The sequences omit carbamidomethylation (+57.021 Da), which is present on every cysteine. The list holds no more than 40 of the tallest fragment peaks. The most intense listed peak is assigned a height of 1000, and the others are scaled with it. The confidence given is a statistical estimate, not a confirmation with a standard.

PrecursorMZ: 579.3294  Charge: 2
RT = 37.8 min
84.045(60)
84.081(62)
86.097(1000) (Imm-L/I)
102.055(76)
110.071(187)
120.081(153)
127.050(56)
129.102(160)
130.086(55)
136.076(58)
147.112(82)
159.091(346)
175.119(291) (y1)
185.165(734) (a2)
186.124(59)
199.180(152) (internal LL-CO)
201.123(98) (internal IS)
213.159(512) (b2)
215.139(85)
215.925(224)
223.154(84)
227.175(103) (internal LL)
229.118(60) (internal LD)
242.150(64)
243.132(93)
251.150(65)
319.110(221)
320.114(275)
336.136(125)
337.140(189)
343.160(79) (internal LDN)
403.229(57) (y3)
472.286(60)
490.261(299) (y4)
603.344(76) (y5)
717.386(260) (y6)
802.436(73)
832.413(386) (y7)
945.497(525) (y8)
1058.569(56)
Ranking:
1. VLLDNISIDR, probability 99%
Modifications: none
Formula: C50H88N14O17
Monoisotopic mass: 1156.6452 Da
Matched intensity: 61%
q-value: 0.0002
Precursor neutral mass: 1156.644 Da
Residues whose order the peaks leave open: V1-L2, I8-D9

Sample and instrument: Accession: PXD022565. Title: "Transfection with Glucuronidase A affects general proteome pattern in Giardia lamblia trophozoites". Organism of origin: Giardia duodenalis assemblage B. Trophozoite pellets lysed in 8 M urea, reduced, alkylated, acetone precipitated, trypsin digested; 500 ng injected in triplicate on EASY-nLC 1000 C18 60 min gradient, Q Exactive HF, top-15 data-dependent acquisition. Recorded for this sample: strain: WBC6; material: trophozoites; genotype: wild type (untransfected); medium: modified TYI-S-33. The proteins had been digested by trypsin. The mass spectrometer used was Q Exactive HF, with HCD as the fragmentation method.